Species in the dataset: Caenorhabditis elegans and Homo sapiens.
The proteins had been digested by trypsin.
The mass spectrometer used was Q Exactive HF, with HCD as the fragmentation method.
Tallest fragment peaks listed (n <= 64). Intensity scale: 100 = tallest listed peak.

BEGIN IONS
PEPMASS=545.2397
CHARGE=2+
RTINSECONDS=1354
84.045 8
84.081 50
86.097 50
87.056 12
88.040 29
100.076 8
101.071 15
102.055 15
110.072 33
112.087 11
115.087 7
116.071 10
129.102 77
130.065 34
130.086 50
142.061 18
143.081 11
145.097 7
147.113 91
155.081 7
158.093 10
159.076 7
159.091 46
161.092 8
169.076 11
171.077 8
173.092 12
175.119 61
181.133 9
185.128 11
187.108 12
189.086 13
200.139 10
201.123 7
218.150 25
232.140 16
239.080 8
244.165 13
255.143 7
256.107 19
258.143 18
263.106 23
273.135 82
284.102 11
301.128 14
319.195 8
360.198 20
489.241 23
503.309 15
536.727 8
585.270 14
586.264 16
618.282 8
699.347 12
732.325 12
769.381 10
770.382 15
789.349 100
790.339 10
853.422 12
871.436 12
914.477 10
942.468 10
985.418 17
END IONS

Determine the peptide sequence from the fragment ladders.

Converting the precursor at m/z 545.2397 (2+) to neutral mass gives 1088.465 Da.

From the C-terminus, the y series, with water plus one proton (19.018) as its origin:
y1 175.119: +156.101 = R
y2 232.140: +57.021 = G
y3 360.198: +128.058 = Q
y4 489.241: +129.043 = E
y5 618.282: +129.041 = E
y6 732.325: +114.043 = N
y7 789.349: +57.024 = G
Delta (MH+ - last y): 300.12 = maybe H + Y, or N + W; order not shown

From these steps alone: <gap 300.12>GNEEQGR.

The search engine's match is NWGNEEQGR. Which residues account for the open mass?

300.12: NW, 300.122 by calculation
Whole peptide: calculated 1088.464 Da, measured 1088.465.

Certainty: 99%
Fragment matches: y7+ 789.349 | a2+ 273.135 | y1+ 175.119 | imm(W) 159.091 | y4+ 489.241 | y3+ 360.198 | y2+ 232.140 | imm(E) 102.055 | imm(Q) 101.071 | b2+ 301.128 | y6+ 732.325 | a1+ 87.056 | imm(R-NH3) 112.087 | b2-NH3+ 284.102 | y1-NH3+ 158.093 | precursor-NH3++ 536.727 | y5+ 618.282 | imm(E-H2O) 84.045